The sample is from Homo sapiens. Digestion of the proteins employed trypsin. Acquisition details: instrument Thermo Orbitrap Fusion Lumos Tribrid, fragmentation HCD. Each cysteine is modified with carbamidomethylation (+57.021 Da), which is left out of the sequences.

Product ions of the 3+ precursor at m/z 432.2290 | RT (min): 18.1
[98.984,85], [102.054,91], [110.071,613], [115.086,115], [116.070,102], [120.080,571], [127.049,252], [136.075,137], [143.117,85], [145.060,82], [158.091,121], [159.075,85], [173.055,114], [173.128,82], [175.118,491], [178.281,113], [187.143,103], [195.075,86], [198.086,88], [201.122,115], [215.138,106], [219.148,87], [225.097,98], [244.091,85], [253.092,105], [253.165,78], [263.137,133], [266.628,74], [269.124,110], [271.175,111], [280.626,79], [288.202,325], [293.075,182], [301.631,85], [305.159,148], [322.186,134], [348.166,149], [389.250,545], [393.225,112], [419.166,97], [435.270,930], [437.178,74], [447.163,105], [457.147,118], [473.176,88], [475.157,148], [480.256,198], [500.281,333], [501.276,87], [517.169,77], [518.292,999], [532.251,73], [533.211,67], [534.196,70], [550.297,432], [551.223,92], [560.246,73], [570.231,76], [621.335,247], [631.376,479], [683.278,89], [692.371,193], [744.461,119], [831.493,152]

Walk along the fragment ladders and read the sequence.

Since the precursor at m/z 432.2290 has charge 3+, its neutral mass is 1293.665 Da.

From a start of water plus a proton (19.018), the y ions read from the C-terminal end:
y1 175.118: +156.100 = R
y2 288.202: +113.084 = L/I
y3 389.250: +101.048 = T
y4 518.292: +129.042 = E
y5 631.376: +113.084 = L/I
y6 744.461: +113.085 = L/I
y7 831.493: +87.032 = S
Taking the last y ion from MH+ leaves 463.18 = an unassigned stretch

Partial sequence: {463.18}SLLETLR. Mass does not tell L from I, so L stands for either.

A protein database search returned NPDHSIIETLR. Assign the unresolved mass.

463.18 Da is NPDH, whose residues add up to 463.182.
Calculated mass 1293.668 Da; observed 1293.665 Da.

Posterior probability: 99%
Annotated peaks: y1 (175.12), y2 (288.20), y3 (389.25), y4 (518.29), y5 (631.38), y6 (744.46), y7 (831.49), b5 (551.22), y1-NH3 (158.09), y2-NH3 (271.18), y4-H2O (500.28), b2-NH3 (195.08), b4-NH3 (447.16), b5-H2O (533.21), b5-NH3 (534.20), SI-CO internal (173.13), TL-CO internal (187.14), SI internal (201.12), TL internal (215.14), HS internal (225.10), DH internal (253.09), PDHS internal (437.18), E immonium (102.05), H immonium (110.07)